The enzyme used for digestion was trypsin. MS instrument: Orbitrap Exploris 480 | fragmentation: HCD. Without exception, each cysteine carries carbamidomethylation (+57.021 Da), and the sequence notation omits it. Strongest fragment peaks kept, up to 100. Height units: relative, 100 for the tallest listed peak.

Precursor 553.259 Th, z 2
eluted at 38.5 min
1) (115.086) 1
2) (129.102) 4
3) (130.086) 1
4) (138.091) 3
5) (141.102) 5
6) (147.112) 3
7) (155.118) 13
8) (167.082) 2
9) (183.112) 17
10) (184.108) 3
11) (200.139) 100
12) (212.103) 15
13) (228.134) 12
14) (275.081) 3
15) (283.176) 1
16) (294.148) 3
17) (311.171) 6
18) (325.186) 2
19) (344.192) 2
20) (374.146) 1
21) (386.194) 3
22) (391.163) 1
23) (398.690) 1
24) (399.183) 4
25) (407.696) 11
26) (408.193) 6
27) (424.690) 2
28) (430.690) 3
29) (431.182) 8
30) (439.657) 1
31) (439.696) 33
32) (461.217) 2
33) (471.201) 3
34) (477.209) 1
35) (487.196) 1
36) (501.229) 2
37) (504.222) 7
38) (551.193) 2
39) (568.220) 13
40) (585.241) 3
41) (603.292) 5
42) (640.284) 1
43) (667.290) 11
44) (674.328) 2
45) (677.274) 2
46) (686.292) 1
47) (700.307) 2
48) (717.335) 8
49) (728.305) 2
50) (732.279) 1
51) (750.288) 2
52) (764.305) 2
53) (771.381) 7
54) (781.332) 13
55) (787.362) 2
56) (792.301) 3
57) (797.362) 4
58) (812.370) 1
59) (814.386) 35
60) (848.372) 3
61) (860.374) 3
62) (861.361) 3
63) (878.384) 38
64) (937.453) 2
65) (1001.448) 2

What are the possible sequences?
{"NLPNVCNM[+15.9949]K": "99%"}

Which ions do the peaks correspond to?
147.112 y1, 294.148 y2, 408.193 y3, 568.220 y4, 667.290 y5, 781.332 y6, 878.384 y7, 439.696 y7 2+, 228.134 b2, 325.186 b3, 812.370 b7, 129.102 y1-H2O, 130.086 y1-NH3, 344.192 y3-CH4SO, 504.222 y4-CH4SO, 551.193 y4-NH3, 603.292 y5-CH4SO, 717.335 y6-CH4SO, 764.305 y6-NH3, 814.386 y7-CH4SO, 861.361 y7-NH3, 407.696 y7-CH4SO 2+, 431.182 y7-NH3 2+, 200.139 a2, 184.108 internal PN-CO, 212.103 internal PN, 275.081 internal CN, 311.171 internal PNV, 374.146 internal NVC, 471.201 internal PNVC, 585.241 internal PNVCN, 732.279 internal PNVCNM[+15.9949]

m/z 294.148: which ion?
The ion y2 accounts for m/z 294.148: the last 2 residues (MK), charge 1+.